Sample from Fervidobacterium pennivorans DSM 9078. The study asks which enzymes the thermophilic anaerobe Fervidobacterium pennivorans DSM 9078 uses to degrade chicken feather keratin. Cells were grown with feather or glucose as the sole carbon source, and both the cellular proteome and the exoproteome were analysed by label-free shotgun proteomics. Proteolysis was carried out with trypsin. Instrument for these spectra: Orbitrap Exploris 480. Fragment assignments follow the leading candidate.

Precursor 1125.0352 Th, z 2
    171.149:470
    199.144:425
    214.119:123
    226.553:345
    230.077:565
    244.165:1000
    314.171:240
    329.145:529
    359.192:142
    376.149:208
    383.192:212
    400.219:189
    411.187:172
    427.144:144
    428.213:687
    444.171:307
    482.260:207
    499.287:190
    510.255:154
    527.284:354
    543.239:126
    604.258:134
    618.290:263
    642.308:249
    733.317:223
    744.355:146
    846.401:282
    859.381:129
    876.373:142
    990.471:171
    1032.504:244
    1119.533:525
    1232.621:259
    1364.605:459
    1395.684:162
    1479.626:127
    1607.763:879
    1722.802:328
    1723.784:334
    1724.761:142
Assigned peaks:
- a2, 171.15
- b2, 199.14
- internal-NV, 214.12
- internal-DN, 230.08
- y2, 244.17
- b3, 314.17
- internal-VDN, 329.15
- y3, 359.19
- internal-PDY, 376.15
- a4, 400.22
- b4-NH3, 411.19
- b4, 428.21
- internal-DNVD, 444.17
- a5, 499.29
- b5-NH3, 510.26
- b5, 527.28
- y5, 618.29
- b6, 642.31
- y6, 733.32
- y7, 846.40
- y9, 1032.50
- y10, 1119.53
- y11, 1232.62
- y12, 1395.68
- y14, 1607.76
- y15, 1722.80
Call: VVDNVDPDYLSSVLDC[Carbamidomethyl]VDPK (almost certain)
Modified residues: carbamidomethylation on C16
Molecular formula: C97H153N23O36S
Cleavages seen: 14 of 19
From protein: Glucose-6-phosphate isomerase (pgi, H9UDI4)
Neutral mass: 2248.056 Da